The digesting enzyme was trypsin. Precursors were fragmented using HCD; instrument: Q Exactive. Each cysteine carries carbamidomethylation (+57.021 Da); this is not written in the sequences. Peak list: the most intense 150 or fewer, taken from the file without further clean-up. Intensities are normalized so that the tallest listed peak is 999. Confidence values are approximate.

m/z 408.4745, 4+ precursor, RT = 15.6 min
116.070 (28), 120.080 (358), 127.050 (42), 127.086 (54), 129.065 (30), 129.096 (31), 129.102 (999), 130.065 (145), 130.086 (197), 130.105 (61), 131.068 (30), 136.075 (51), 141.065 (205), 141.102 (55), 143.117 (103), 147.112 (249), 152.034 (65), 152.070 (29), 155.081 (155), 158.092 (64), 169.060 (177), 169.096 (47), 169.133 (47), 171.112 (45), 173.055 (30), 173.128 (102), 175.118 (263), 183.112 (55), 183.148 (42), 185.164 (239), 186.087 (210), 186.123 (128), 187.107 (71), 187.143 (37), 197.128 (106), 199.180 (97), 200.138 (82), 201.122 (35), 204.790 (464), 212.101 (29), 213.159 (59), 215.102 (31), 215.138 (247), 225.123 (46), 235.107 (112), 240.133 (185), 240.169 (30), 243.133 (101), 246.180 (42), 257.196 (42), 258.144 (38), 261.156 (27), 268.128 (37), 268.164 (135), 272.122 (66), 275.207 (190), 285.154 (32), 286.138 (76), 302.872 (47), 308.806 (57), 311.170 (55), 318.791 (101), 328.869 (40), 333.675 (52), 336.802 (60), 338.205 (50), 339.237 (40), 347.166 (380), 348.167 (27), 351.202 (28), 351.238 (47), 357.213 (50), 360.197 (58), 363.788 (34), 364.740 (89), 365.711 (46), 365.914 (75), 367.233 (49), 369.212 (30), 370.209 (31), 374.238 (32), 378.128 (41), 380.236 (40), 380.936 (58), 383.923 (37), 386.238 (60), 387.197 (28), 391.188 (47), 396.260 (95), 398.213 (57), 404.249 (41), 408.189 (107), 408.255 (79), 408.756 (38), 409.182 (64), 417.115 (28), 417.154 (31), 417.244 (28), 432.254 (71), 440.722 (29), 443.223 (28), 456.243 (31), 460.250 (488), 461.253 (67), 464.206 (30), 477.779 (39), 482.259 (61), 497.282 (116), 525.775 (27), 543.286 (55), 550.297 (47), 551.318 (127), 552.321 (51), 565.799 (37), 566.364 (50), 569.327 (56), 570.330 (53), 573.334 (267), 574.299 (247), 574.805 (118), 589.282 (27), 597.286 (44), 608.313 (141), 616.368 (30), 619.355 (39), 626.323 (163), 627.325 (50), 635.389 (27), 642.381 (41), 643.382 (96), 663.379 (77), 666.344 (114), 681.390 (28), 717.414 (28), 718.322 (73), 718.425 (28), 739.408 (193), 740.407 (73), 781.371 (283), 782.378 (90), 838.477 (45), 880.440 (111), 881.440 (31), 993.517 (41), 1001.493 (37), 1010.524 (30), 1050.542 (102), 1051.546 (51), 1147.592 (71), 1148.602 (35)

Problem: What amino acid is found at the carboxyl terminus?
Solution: K, that is, lysine.

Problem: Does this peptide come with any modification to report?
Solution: No reportable modification.

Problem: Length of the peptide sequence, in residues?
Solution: Residue count: 15.

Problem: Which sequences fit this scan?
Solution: ANVAKPGLVDDFEKK (high)

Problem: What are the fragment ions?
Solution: 120.080 [immonium F], 129.102 [y1-H2O+], 130.086 [y1-NH3+], 130.105 [y1-H2O+ 13C], 147.112 [y1+], 158.092 [a2+], 169.060 [b2-NH3+], 186.087 [b2+], 257.196 [y2-H2O+], 268.128 [b3-NH3+], 268.164 [int(PGL)], 275.207 [y2+], 285.154 [b3+], 311.170 [b7-NH3++], 333.675 [y5++], 367.233 [int(PGLV)], 378.128 [int(DDF)], 386.238 [y3-H2O+], 391.188 [y6++], 396.260 [int(VAKP)], 404.249 [y3+], 417.244 [b9-NH3++], 440.722 [y7++], 482.259 [int(PGLVD)], 525.775 [y9++], 551.318 [y4+], 552.321 [y4+ 13C], 574.299 [y10++], 574.805 [y10++ 13C], 597.286 [int(PGLVDD)], 666.344 [y5+], 781.371 [y6+], 782.378 [y6+ 13C], 880.440 [y7+], 881.440 [y7+ 13C], 993.517 [y8+], 1050.542 [y9+], 1051.546 [y9+ 13C], 1147.592 [y10+], 1148.602 [y10+ 13C]

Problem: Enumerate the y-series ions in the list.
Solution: y1, y2, y3, y4, y5, y6, y7, y8, y9 and y10.

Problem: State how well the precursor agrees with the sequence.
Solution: Error -2.3 ppm vs. calculated m/z 408.4754.

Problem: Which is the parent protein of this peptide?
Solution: ATP synthase peripheral stalk subunit d, mitochondrial (Atp5pd, Q9DCX2), residues 59 to 73.

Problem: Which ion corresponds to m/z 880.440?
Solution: The peak at m/z 880.440 is y7+: the last 7 residues (VDDFEKK), charge 1+.